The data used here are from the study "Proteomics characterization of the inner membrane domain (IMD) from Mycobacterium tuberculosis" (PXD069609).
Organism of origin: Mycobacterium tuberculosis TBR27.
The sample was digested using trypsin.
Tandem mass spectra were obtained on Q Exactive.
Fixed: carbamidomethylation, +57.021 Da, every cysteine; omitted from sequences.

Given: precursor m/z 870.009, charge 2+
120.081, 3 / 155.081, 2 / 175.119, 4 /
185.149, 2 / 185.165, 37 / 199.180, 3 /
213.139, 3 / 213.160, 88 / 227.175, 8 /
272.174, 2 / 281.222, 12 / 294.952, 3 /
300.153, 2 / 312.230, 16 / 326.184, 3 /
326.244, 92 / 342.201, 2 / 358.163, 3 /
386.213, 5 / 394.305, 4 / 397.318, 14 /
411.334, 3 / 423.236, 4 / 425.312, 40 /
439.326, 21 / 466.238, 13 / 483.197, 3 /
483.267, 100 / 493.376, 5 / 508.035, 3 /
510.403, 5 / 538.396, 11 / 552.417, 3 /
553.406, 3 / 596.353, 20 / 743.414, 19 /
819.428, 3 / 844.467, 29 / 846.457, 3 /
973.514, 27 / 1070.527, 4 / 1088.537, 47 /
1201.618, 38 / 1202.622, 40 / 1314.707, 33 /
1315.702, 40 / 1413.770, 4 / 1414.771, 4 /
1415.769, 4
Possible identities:
  LVLVLLDETFLPGGPR (prob. 0.99)
Modifications: none
Calculated mass: 1738.0029 Da
Intensity explained: 93%
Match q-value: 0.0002
Source protein: Alkyl hydroperoxide reductase Rv2159c (Rv2159c, O06218)
Taxon: Mycobacterium tuberculosis
Precursor neutral mass: 1738.003 Da
Stretches of unproven order: L1-V2
Ions assigned: [(175.119, "y(1)+"), (272.174, "y(2)+"), (386.213, "y(4)+"), (483.267, "y(5)+"), (596.353, "y(6)+"), (743.414, "y(7)+"), (844.467, "y(8)+"), (973.514, "y(9)+"), (1088.537, "y(10)+"), (1201.618, "y(11)+"), (1314.707, "y(12)+"), (1413.770, "y(13)+"), (213.160, "b(2)+"), (326.244, "b(3)+"), (425.312, "b(4)+"), (538.396, "b(5)+"), (466.238, "y(5)-NH3+"), (1070.527, "y(10)-H2O+"), (185.165, "a(2)+"), (397.318, "a(4)+"), (510.403, "a(5)+"), (155.081, "PG internal"), (199.180, "LL-CO internal"), (227.175, "LL internal"), (312.230, "VLV internal"), (342.201, "LLD internal"), (358.163, "LDE internal"), (439.326, "LVLL internal"), (120.081, "immonium F"), (1202.622, "y(11)+ isotope"), (1315.702, "y(12)+ isotope"), (1414.771, "y(13)+ isotope"), (1415.769, "y(13)+ 2nd isotope")]